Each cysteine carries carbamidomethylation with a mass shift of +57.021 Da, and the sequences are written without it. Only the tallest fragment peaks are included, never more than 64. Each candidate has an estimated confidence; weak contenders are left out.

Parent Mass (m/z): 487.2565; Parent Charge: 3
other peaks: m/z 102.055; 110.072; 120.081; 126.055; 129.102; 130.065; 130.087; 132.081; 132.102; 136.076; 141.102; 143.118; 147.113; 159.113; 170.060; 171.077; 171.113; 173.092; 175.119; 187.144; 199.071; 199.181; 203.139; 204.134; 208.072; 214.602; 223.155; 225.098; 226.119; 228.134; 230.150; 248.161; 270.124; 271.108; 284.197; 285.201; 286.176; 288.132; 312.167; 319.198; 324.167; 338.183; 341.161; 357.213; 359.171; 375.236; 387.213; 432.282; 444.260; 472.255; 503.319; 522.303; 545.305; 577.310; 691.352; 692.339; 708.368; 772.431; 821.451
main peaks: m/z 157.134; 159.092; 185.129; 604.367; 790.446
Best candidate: ESVVSHIGEFSLR
Confidence: 90%
Chemical formula: C64H102N18O21; Calculated monoisotopic mass: 1458.7467 Da; Mass error: +0.7 ppm; Source protein: Transcription-repair-coupling factor (mfd, Q99WA0); Residues: 163-175; Neutral mass: 1458.748 Da; Order not shown by the fragments: E1-H6, G8-E9, S11-L12
Ion assignments:
102.055	a1
110.072	Imm-H
120.081	Imm-F
175.119	y1
199.071	b2-H2O
375.236	y3
522.303	y4
708.368	y6
821.451	y7
Likely interfering peptide: GILNFTPGR [z=2] - b2 171.113, b3 284.197, b5 545.305, y5 577.310, y6 691.352

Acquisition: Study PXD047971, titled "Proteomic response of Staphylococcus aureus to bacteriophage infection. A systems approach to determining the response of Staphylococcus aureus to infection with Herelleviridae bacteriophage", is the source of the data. Sample: Staphylococcus aureus. Experimental condition: strain: SA191REV (sequence type 239); material: cells; medium: LB. The protease here was trypsin. Tandem mass spectra were obtained on Q Exactive HF.